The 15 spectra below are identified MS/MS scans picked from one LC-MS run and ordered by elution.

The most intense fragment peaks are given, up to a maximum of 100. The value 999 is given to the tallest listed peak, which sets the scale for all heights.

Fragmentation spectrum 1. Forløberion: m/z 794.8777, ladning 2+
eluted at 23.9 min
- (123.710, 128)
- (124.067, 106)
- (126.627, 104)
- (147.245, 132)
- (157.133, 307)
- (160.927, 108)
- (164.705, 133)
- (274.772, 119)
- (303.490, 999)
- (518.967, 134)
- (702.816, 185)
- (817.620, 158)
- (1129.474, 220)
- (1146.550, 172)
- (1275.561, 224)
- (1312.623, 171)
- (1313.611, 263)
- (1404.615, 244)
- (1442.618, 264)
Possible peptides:
- AIEEAQQREEEEK	strong
Molecular formula: C64H105N19O28
Share of listed intensity explained: 40%
Order not fixed by the main ion series: A1-I2, A5-E11
Ions assigned: {"1146.550": "y9", "1275.561": "y10 +E", "1404.615": "y11 +E", "702.816": "y11^2", "1313.611": "b11", "1442.618": "b12 +E", "157.133": "a2"}

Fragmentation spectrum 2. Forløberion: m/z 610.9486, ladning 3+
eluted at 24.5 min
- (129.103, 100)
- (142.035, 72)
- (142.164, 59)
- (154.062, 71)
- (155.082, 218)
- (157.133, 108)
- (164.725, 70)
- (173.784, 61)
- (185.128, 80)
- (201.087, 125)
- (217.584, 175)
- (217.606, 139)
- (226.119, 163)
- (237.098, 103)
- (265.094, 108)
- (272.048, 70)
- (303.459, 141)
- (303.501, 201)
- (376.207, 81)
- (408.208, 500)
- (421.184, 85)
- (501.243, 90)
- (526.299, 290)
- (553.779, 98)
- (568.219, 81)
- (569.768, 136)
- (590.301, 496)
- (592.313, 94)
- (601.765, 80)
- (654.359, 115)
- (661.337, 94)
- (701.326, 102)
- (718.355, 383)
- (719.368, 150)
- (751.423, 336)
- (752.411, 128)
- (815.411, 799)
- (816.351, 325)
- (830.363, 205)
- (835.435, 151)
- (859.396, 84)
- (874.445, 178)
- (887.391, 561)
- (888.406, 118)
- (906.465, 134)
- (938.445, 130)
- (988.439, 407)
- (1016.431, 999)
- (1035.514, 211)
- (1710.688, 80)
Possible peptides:
- ADSARGEEAEPGAPAM(ox)GAK	strong
Molecular formula: C73H119N23O30S
Share of listed intensity explained: 61%
Order not fixed by the main ion series: A1-R5, G6-E8, P14-K19
Ions assigned: {"590.301": "y6", "661.337": "y7 +A", "718.355": "y8 +G", "815.411": "y9 +P", "408.208": "y9^2", "501.243": "b5", "816.351": "b8 +GEE", "887.391": "b9 +A", "1016.431": "b10 +E", "129.103": "y1-H2O", "526.299": "y6-CH4SO", "654.359": "y8-CH4SO", "701.326": "y8-NH3", "376.207": "y9-CH4SO^2", "859.396": "a9", "988.439": "a10", "155.082": "int PG", "201.087": "int EA", "226.119": "int PGA"}

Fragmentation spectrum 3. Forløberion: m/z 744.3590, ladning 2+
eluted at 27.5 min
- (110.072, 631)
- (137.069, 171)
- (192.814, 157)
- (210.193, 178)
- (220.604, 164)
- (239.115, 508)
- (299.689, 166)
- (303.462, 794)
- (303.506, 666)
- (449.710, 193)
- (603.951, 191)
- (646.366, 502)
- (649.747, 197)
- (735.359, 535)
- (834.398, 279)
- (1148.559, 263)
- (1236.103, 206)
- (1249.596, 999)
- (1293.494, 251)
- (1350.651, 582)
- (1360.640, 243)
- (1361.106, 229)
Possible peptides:
- HTTNSLSESNEIR	strong
Molecular formula: C59H98N20O25
Share of listed intensity explained: 47%
Order not fixed by the main ion series: N4-L6, S7-R13
Ions assigned: {"834.398": "y7", "1148.559": "y10 +NSL", "1249.596": "y11 +T", "1350.651": "y12 +T", "239.115": "b2 +HT", "735.359": "prec-H2O^2", "110.072": "imm(H)"}

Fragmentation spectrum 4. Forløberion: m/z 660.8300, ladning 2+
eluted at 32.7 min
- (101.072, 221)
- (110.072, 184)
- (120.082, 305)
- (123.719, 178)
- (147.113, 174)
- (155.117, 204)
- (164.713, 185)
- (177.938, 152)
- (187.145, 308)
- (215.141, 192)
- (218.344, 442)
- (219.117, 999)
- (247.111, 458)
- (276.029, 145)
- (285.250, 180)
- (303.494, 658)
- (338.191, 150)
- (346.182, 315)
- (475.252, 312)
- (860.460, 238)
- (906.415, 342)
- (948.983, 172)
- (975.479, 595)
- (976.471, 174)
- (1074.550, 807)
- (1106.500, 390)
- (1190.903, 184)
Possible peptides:
- M(ox)VVDSNALAQEK	strong
Molecular formula: C54H93N15O21S
Share of listed intensity explained: 48%
Order not fixed by the main ion series: M1-V2, S5-L8, A9-E11
Ions assigned: {"147.113": "y1 +K", "475.252": "y4 +AQE", "860.460": "y8", "975.479": "y9 +D", "1074.550": "y10 +V", "247.111": "b2 +M(ox)V", "346.182": "b3 +V", "219.117": "a2", "101.072": "imm(Q)"}

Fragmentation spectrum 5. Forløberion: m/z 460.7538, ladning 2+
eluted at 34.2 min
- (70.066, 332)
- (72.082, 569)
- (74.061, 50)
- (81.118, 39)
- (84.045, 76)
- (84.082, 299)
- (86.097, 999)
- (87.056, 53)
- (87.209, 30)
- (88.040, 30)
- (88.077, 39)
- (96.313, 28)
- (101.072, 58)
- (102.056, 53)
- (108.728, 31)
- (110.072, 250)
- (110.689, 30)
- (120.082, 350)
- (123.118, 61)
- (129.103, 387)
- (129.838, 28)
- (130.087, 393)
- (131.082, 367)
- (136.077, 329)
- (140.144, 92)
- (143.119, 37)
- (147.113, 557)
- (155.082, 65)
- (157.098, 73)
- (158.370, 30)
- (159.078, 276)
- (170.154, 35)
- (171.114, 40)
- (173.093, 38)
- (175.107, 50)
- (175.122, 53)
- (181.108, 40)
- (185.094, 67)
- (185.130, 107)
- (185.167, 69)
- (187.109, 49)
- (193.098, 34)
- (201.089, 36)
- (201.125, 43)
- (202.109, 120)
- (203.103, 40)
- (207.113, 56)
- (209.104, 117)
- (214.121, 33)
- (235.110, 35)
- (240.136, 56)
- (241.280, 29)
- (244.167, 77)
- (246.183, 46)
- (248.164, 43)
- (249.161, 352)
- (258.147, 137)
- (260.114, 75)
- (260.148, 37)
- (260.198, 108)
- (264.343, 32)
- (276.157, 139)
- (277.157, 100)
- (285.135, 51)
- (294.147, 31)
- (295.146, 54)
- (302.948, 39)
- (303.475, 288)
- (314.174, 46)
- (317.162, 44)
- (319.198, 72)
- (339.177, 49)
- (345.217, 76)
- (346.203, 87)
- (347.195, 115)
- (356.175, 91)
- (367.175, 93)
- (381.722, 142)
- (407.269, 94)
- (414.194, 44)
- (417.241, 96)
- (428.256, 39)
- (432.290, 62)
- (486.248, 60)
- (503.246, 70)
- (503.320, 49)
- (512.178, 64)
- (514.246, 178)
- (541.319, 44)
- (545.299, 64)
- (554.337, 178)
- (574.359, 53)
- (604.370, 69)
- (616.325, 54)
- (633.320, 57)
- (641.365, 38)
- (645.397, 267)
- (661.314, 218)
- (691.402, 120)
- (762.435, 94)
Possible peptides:
- SAAHFFIK	very strong
Molecular formula: C45H65N11O10
Share of listed intensity explained: 48%
From protein: DNA polymerase interacting tetratricopeptide repeat-containing, protein of 47 kDa (Dpit47, A1Z6M6)
Location: 136-143
Protein's organism: Drosophila melanogaster
Order not fixed by the main ion series: none
Ions assigned: {"147.113": "y1 +K", "260.198": "y2 +I", "407.269": "y3 +F", "554.337": "y4 +F", "691.402": "y5 +H", "346.203": "y5^2", "762.435": "y6 +A", "381.722": "y6^2", "417.241": "y7^2 +A", "159.078": "b2 +SA", "367.175": "b4 +AH", "514.246": "b5 +F", "661.314": "b6 +F", "129.103": "y1-H2O", "130.087": "y1-NH3", "131.082": "a2", "339.177": "a4", "486.248": "a5", "633.320": "a6", "356.175": "int AHF", "503.246": "int AHFF", "84.082": "imm(K-NH3)", "86.097": "imm(L/I)", "110.072": "imm(H)", "120.082": "imm(F)"}

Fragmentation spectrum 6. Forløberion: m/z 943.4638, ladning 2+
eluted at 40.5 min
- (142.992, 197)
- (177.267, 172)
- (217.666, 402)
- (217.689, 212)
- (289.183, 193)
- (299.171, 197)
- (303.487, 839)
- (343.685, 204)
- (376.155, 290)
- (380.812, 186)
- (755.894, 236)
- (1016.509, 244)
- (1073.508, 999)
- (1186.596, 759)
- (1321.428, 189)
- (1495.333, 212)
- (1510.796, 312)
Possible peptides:
- IM(ox)DPNIIGQEHYNVAR	strong
Molecular formula: C81H128N24O26S
Share of listed intensity explained: 52%
Order not fixed by the main ion series: I1-D3, P4-I6, Q9-R16
Ions assigned: {"1016.509": "y8", "1073.508": "y9 +G", "1186.596": "y10 +I", "1510.796": "y13 +PNI", "755.894": "y13^2", "376.155": "b3 +IM(ox)D", "299.171": "int IGQ"}

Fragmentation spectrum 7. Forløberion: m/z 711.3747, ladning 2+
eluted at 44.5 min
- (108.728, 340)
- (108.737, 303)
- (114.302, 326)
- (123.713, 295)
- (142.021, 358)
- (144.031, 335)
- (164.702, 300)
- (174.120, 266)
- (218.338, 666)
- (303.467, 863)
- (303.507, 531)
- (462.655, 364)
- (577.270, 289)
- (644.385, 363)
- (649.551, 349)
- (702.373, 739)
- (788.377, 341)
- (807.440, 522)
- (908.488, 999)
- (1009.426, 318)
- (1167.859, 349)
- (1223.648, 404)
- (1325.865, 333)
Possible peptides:
- QASNLTYLEQVR	strong
Molecular formula: C61H100N18O21
Share of listed intensity explained: 26%
Order not fixed by the main ion series: Q1-L5, L8-R12
Ions assigned: {"644.385": "y5", "807.440": "y6 +Y", "908.488": "y7 +T", "702.373": "prec-H2O^2"}

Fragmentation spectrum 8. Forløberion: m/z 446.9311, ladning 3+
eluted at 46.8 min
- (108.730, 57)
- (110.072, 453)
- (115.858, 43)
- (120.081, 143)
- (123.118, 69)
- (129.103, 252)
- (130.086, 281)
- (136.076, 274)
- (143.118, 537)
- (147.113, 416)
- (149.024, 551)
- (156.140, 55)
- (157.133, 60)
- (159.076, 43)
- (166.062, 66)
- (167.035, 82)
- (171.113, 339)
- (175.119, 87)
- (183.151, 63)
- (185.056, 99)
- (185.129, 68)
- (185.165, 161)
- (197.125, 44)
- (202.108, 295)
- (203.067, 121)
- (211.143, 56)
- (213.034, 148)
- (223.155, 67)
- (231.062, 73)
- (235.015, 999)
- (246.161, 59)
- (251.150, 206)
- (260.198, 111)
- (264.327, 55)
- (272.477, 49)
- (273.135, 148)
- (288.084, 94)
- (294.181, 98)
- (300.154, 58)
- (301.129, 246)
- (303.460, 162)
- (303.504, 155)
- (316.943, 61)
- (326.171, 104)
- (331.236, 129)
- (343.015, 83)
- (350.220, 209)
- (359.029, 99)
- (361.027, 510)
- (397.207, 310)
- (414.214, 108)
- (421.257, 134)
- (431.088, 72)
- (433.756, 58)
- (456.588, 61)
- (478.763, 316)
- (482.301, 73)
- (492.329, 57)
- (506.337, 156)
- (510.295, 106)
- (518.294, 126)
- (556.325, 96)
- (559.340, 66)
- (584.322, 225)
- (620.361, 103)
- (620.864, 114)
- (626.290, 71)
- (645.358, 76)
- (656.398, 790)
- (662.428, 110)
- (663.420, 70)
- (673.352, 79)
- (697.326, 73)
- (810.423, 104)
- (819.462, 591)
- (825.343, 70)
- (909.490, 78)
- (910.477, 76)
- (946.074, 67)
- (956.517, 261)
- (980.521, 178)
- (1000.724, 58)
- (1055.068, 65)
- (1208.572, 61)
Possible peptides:
- VAVIHYPLDAIK	very strong
Molecular formula: C64H103N15O16
Share of listed intensity explained: 44%
From protein: Rough deal protein (rod, O96695)
Location: 1100-1111
Protein's organism: Drosophila melanogaster
Order not fixed by the main ion series: V3-I4, L8-D9
Ions assigned: {"147.113": "y1 +K", "260.198": "y2 +I", "331.236": "y3 +A", "559.340": "y5 +LD", "656.398": "y6 +P", "819.462": "y7 +Y", "956.517": "y8 +H", "478.763": "y8^2", "620.361": "y11^2 +AVI", "171.113": "b2 +VA", "129.103": "y1-H2O", "130.086": "y1-NH3", "143.118": "a2", "300.154": "int LDA", "326.171": "int PLD", "350.220": "int VIH", "397.207": "int PLDA", "414.214": "int IHY", "421.257": "int AVIH", "510.295": "int PLDAI", "110.072": "imm(H)", "136.076": "imm(Y)", "620.864": "y11^2 M+1"}

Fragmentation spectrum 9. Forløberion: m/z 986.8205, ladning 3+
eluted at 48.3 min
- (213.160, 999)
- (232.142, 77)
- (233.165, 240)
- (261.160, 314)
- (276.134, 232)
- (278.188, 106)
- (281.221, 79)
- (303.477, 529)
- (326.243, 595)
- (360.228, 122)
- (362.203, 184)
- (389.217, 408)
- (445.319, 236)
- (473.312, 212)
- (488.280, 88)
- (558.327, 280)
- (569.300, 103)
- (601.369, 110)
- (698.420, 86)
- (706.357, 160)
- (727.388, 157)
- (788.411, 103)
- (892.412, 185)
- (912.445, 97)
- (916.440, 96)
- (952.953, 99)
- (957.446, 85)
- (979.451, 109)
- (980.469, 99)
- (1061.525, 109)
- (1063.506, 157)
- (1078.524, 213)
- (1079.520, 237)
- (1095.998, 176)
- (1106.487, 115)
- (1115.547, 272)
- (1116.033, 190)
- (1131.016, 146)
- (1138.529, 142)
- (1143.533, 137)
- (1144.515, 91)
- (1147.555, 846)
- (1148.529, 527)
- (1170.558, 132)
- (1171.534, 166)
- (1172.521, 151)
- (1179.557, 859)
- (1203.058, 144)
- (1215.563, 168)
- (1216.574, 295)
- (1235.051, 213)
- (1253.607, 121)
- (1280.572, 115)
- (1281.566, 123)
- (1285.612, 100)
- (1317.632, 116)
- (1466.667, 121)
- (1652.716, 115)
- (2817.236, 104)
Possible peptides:
- LVLFQPAGTLEHADSVHYQM(ox)M(ox)PVSQK	strong
Molecular formula: C131H204N34O40S2
Share of listed intensity explained: 46%
From protein: Isoleucine--tRNA ligase, cytoplasmic (IleRS, Q8MSW0)
Location: 800-825
Protein's organism: Drosophila melanogaster
Order not fixed by the main ion series: L1-V2, A7-H12, A13-D14, S15-V16, Q19-M21, P22-V23, S24-K26
Ions assigned: {"362.203": "y3 +SQK", "558.327": "y5 +PV", "980.469": "y8 +QM(ox)M(ox)", "1143.533": "y9 +Y", "1280.572": "y10 +H", "1466.667": "y12 +SV", "1652.716": "y14 +AD", "1131.016": "y20^2", "1179.557": "y21^2 +P", "213.160": "b2 +LV", "326.243": "b3 +L", "473.312": "b4 +F", "601.369": "b5 +Q", "698.420": "b6 +P", "1079.520": "y9-CH4SO", "1216.574": "y10-CH4SO", "1170.558": "y21-H2O^2", "1235.051": "y22-NH3^2", "445.319": "a4", "360.228": "int VLF", "389.217": "int LFQ", "1281.566": "y10 M+1"}

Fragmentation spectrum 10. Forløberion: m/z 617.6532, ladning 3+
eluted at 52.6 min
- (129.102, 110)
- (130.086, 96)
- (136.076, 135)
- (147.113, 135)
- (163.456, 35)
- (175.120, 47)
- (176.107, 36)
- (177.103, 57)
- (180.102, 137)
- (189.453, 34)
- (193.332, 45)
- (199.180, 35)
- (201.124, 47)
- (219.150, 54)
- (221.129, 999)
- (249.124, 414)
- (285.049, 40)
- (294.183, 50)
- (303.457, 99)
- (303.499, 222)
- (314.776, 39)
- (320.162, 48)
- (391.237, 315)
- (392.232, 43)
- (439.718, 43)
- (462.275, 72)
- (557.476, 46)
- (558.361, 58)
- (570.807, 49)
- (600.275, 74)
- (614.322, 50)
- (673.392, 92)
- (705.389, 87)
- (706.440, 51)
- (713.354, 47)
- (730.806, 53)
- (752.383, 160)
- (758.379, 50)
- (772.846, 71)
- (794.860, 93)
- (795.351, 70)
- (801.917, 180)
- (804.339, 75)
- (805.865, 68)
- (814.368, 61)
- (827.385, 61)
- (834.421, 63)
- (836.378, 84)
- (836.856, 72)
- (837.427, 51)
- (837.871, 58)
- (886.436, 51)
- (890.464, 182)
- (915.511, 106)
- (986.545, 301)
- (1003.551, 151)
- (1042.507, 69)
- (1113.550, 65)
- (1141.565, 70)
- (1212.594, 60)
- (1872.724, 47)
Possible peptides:
- TFVFESHLNASGVAPFK	very strong
Molecular formula: C87H127N21O24
Share of listed intensity explained: 53%
From protein: TEP1-F (Tep4, M9PDR0)
Location: 446-462
Protein's organism: Drosophila melanogaster
Order not fixed by the main ion series: T1-F2, F4-E5, N9-A10, S11-V13
Ions assigned: {"147.113": "y1 +K", "294.183": "y2 +F", "391.237": "y3 +P", "462.275": "y4 +A", "705.389": "y7 +SGV", "890.464": "y9 +NA", "1003.551": "y10 +L", "570.807": "y11^2 +H", "614.322": "y12^2 +S", "752.383": "y14^2 +FE", "801.917": "y15^2 +V", "249.124": "b2 +TF", "129.102": "y1-H2O", "130.086": "y1-NH3", "986.545": "y10-NH3", "221.129": "a2"}

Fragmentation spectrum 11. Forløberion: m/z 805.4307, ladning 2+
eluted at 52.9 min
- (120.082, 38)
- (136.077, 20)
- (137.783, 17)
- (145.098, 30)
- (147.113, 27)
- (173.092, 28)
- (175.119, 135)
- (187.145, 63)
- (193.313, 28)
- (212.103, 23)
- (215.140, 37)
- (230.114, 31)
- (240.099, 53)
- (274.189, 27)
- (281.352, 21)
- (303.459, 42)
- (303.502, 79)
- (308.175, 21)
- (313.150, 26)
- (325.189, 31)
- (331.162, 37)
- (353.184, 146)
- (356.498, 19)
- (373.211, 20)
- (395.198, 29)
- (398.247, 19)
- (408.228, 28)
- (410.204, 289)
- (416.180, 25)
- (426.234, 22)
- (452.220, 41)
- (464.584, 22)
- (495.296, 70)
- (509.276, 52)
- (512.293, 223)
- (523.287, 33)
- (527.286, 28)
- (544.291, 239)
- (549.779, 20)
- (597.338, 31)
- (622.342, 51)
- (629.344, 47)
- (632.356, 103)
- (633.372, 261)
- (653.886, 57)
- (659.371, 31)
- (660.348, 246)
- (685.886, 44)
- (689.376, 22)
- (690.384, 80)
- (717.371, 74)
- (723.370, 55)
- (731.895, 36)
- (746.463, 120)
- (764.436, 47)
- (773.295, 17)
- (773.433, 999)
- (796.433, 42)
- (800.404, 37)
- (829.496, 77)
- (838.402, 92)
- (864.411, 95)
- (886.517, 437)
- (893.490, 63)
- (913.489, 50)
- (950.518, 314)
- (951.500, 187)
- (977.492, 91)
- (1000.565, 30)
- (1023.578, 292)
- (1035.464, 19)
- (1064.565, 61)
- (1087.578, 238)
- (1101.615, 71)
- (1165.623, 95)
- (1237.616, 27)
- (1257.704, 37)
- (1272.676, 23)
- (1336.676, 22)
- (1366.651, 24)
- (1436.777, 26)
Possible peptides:
- (pyro)-QQLGIHGM(ox)LPYVVR	very strong
Molecular formula: C73H116N20O19S
Share of listed intensity explained: 74%
Order not fixed by the main ion series: Q1-Q2, P10-Y11
Ions assigned: {"175.119": "y1 +R", "274.189": "y2 +V", "633.372": "y5 +PYV", "746.463": "y6 +L", "893.490": "y7 +M(ox)", "950.518": "y8 +G", "1087.578": "y9 +H", "544.291": "y9^2", "629.344": "y11^2 +GI", "685.886": "y12^2 +L", "240.099": "b2 +(pyro)-QQ", "353.184": "b3 +L", "410.204": "b4 +G", "523.287": "b5 +I", "660.348": "b6 +H", "717.371": "b7 +G", "864.411": "b8 +M(ox)", "977.492": "b9 +L", "1237.616": "b11 +PY", "1336.676": "b12 +V", "829.496": "y7-CH4SO", "886.517": "y8-CH4SO", "1023.578": "y9-CH4SO", "512.293": "y9-CH4SO^2", "653.886": "y12-CH4SO^2", "800.404": "b8-CH4SO", "913.489": "b9-CH4SO", "1272.676": "b12-CH4SO", "212.103": "a2", "325.189": "a3", "495.296": "a5", "632.356": "a6", "689.376": "a7", "773.433": "prec-CH4SO^2", "796.433": "prec-H2O^2", "308.175": "int GIH", "136.077": "imm(Y)"}

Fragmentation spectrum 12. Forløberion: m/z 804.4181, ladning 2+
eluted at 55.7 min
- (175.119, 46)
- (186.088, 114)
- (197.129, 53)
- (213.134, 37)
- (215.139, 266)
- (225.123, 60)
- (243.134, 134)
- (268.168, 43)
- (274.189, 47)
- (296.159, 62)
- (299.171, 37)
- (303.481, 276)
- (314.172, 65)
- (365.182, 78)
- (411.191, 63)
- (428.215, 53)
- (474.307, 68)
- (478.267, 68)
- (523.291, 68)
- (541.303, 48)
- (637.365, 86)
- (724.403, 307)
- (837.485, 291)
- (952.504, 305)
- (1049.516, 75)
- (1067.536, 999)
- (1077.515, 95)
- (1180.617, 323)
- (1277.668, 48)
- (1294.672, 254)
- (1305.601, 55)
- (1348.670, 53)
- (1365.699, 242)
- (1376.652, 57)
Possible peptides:
- ELANIDDLSYTVVR	very strong
Molecular formula: C70H114N18O25
Share of listed intensity explained: 83%
Order not fixed by the main ion series: E1-L2, T11-V12
Ions assigned: {"175.119": "y1 +R", "274.189": "y2 +V", "474.307": "y4 +TV", "637.365": "y5 +Y", "724.403": "y6 +S", "837.485": "y7 +L", "952.504": "y8 +D", "1067.536": "y9 +D", "1180.617": "y10 +I", "1294.672": "y11 +N", "1365.699": "y12 +A", "243.134": "b2 +EL", "314.172": "b3 +A", "428.215": "b4 +N", "541.303": "b5 +I", "1049.516": "y9-H2O", "1348.670": "y12-NH3", "225.123": "b2-H2O", "296.159": "b3-H2O", "411.191": "b4-NH3", "523.291": "b5-H2O", "215.139": "a2", "186.088": "int AN", "299.171": "int LAN"}

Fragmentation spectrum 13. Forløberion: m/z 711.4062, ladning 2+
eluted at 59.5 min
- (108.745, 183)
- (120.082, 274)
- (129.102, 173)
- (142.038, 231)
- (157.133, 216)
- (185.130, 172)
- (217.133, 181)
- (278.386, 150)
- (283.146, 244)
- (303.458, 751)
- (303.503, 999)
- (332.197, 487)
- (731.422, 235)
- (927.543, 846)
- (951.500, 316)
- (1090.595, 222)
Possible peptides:
- AIFYPVLTELQK	strong
Molecular formula: C69H108N14O18
Share of listed intensity explained: 46%
From protein: Ubiquitin conjugation factor E4 A (Ube4A, Q9U4F8)
Location: 186-197
Protein's organism: Drosophila melanogaster
Order not fixed by the main ion series: A1-I2, P5-V6, L7-K12
Ions assigned: {"731.422": "y6", "927.543": "y8 +PV", "1090.595": "y9 +Y", "185.130": "b2 +AI", "332.197": "b3 +F", "129.102": "y1-H2O", "157.133": "a2", "120.082": "imm(F)"}

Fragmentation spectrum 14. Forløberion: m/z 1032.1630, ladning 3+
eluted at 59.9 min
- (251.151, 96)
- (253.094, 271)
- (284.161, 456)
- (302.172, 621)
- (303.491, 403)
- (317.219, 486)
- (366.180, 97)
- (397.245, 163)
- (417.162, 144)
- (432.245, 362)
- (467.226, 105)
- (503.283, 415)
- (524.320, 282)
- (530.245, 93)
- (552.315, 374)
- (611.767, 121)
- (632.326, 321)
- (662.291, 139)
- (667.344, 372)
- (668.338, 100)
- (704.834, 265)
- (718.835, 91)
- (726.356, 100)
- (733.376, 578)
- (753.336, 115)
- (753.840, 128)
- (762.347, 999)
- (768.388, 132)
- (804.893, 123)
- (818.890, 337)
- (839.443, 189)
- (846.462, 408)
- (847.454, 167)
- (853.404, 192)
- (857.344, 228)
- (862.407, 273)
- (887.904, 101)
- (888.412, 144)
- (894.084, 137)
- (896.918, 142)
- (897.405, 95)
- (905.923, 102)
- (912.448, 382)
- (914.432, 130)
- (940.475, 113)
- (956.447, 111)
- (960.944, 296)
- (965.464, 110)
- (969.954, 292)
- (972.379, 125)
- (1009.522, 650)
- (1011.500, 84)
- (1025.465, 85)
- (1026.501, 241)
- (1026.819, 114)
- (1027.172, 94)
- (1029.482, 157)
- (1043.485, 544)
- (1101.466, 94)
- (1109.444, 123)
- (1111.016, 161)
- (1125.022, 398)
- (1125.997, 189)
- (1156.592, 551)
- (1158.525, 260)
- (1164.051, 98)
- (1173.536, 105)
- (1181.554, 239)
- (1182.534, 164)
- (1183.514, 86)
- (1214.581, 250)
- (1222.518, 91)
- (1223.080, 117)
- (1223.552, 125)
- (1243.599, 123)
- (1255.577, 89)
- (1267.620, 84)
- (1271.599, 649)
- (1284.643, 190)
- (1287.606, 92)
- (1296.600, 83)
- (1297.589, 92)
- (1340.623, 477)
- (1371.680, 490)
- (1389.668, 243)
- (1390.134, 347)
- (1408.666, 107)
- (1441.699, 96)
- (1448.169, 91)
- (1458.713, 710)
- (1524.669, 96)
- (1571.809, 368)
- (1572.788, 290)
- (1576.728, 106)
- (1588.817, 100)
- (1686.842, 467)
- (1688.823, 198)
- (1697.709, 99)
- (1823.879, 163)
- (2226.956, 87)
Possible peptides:
- SITLHDTATC[+58.0055]GLHDLSSQFYLTEADIGK	strong
From protein: E1 ubiquitin-activating enzyme (Uba1, Q8T0L3)
Location: 243-270
Protein's organism: Drosophila melanogaster
Ions assigned: {"317.219": "y3 +IGK", "432.245": "y4 +D", "503.283": "y5 +A", "632.326": "y6 +E", "733.376": "y7 +T", "846.462": "y8 +L", "1009.522": "y9 +Y", "1156.592": "y10 +F", "1284.643": "y11 +Q", "1371.680": "y12 +S", "1458.713": "y13 +S", "1571.809": "y14 +L", "1686.842": "y15 +D", "1823.879": "y16 +H", "912.448": "y16^2", "1164.051": "y21^2", "1214.581": "y22^2 +T", "1340.623": "y24^2 +HD", "965.464": "y26^3 +TL", "302.172": "b3 +SIT", "552.315": "b5 +LH", "667.344": "b6 +D", "768.388": "b7 +T", "940.475": "b9 +AT", "1158.525": "b11 +C[+58.0055]G", "1271.599": "b12 +L", "1408.666": "b13 +H", "704.834": "b13^2", "762.347": "b14^2 +D", "818.890": "b15^2 +L", "862.407": "b16^2 +S", "905.923": "b17^2 +S", "969.954": "b18^2 +Q", "1043.485": "b19^2 +F", "1125.022": "b20^2 +Y", "1181.554": "b21^2 +L", "1296.600": "b23^2 +TE", "1267.620": "y11-NH3", "1441.699": "y13-NH3", "284.161": "b3-H2O", "397.245": "b4-H2O", "753.336": "b14-H2O^2", "853.404": "b16-H2O^2", "896.918": "b17-H2O^2", "960.944": "b18-H2O^2", "1223.080": "b22-H2O^2", "1223.552": "b22-NH3^2", "1287.606": "b23-H2O^2", "524.320": "a5", "1243.599": "a12", "1026.501": "prec-NH3^3", "251.151": "int LH", "253.094": "int HD", "366.180": "int LHD", "417.162": "int TEAD", "467.226": "int TLHD", "753.840": "b14-H2O^2 M+1"}

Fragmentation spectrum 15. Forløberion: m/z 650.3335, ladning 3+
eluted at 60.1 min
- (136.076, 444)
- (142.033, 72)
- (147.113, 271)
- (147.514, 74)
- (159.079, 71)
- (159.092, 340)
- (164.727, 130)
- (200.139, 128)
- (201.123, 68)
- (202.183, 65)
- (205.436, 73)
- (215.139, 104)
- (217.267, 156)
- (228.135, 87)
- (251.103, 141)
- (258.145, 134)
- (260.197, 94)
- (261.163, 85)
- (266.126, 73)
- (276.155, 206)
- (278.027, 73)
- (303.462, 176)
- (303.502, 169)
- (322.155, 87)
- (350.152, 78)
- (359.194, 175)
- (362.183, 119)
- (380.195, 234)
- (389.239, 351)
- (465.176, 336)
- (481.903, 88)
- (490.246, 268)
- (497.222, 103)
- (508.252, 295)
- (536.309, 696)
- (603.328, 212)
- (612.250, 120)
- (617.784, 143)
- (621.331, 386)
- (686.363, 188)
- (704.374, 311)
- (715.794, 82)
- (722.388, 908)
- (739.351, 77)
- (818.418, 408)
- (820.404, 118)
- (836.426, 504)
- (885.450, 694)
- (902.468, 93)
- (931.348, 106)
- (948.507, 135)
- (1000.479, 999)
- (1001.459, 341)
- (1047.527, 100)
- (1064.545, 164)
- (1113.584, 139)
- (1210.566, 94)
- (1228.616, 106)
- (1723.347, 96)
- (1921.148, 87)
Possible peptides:
- ELHQLTNIDYWFLEK	very strong
Molecular formula: C92H133N21O26
Share of listed intensity explained: 73%
Order not fixed by the main ion series: E1-H3, Y10-W11
Ions assigned: {"147.113": "y1 +K", "276.155": "y2 +E", "389.239": "y3 +L", "536.309": "y4 +F", "885.450": "y6 +YW", "1000.479": "y7 +D", "380.195": "b3 +ELH", "508.252": "b4 +Q", "621.331": "b5 +L", "722.388": "b6 +T", "836.426": "b7 +N", "1064.545": "b9 +ID", "258.145": "y2-H2O", "362.183": "b3-H2O", "490.246": "b4-H2O", "603.328": "b5-H2O", "704.374": "b6-H2O", "818.418": "b7-H2O", "1210.566": "b10-NH3", "215.139": "a2", "200.139": "int NI-CO", "228.135": "int NI", "261.163": "int FL", "266.126": "int HQ", "322.155": "int YW-CO", "350.152": "int YW", "465.176": "int DYW", "497.222": "int YWF", "612.250": "int DYWF", "136.076": "imm(Y)", "159.092": "imm(W)"}

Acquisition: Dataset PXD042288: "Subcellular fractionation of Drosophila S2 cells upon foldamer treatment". organism=Drosophila melanogaster. Sample conditions: material: cultured cells; medium: Schneider's Drosophila medium; time: 48 h. Proteins were digested with trypsin. Tandem mass spectra were obtained on Q Exactive HF by means of HCD fragmentation.